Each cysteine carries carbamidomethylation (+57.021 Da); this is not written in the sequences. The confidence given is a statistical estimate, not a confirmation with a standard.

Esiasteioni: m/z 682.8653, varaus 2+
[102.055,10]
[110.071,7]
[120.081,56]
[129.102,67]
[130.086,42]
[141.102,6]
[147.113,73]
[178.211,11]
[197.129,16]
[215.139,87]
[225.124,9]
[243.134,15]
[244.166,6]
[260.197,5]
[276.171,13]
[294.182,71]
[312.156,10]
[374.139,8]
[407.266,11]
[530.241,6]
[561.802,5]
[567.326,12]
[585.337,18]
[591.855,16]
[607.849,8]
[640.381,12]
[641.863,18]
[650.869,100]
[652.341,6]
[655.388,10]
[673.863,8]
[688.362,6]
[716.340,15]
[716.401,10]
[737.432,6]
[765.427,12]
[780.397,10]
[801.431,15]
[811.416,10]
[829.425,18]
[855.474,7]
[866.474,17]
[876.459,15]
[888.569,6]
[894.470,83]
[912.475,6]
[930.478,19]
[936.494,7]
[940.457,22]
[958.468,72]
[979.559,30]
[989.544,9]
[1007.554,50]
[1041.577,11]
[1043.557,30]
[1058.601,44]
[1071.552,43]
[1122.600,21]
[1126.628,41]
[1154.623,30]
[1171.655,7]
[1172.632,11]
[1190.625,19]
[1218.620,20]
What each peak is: y(1) at 147.11; y(2) at 294.18; y(3) at 407.27; y(6) at 780.40; y(7) at 936.49; y(9) at 1122.60; y(9)^2+ at 561.80; b(2) at 243.13; b(5) at 585.34; b(7) at 829.43; b(8) at 958.47; b(9) at 1071.55; b(10) at 1218.62; y(1)-H2O at 129.10; y(1)-NH3 at 130.09; y(2)-H2O at 276.17; y(6)-CH4SO at 716.40; y(9)-CH4SO at 1058.60; b(2)-H2O at 225.12; b(3)-H2O at 312.16; b(5)-H2O at 567.33; b(7)-CH4SO at 765.43; b(7)-H2O at 811.42; b(8)-CH4SO at 894.47; b(8)-H2O at 940.46; b(9)-CH4SO at 1007.55; b(10)-CH4SO at 1154.62; a(1) at 102.06; a(2) at 215.14; a(7) at 801.43; a(8) at 930.48; a(9) at 1043.56; a(10) at 1190.63; precursor-CH4SO^2+ at 650.87; precursor-H2O^2+ at 673.86; int PM(+15.99)E at 374.14; int RPM(+15.99)E at 530.24; Imm-F at 120.08
Potential peptides:
1. EISVRPM(+15.99)EIFK: 99%
Molecular formula: C61H101N15O18S
Theoretical neutral mass: 1363.7170 Da
Precursor mass error: -0.7 ppm
Explained intensity: 79%
Cleavages seen: 7 of 10
Measured neutral mass: 1363.716 Da
Stretches of unproven order: E1-I2, S3-V4, P6-M7

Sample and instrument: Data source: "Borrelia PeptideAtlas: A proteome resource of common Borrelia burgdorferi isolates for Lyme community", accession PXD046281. The sample was sourced from Borreliella burgdorferi. The sample: run type: fraction series; strain: B31-5A4; extract: total proteome, high pH reversed-phase fractionation; fraction: fraction 8.